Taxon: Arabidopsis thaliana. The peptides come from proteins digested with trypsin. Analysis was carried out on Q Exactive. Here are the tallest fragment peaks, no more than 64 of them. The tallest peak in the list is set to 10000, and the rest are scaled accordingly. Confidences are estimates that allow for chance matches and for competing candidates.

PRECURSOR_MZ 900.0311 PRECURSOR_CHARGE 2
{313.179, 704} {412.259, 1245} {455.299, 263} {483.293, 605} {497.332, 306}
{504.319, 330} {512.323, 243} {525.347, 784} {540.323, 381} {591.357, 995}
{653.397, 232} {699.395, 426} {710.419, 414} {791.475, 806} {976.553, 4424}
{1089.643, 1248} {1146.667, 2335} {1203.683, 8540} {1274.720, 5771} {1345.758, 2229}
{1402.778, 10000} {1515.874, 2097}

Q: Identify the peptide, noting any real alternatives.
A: VAILGAAGGIGQSLSLLMK, probability 0.99

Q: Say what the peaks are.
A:
504.319: y4
525.347: b6
591.357: y5
653.397: b8
710.419: b9
791.475: y7
976.553: y9
1089.643: y10
1146.667: y11
1203.683: y12
1274.720: y13
1345.758: y14
1402.778: y15
1515.874: y16

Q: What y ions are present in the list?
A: y4, y5, y7, y9, y10, y11, y12, y13, y14, y15 and y16.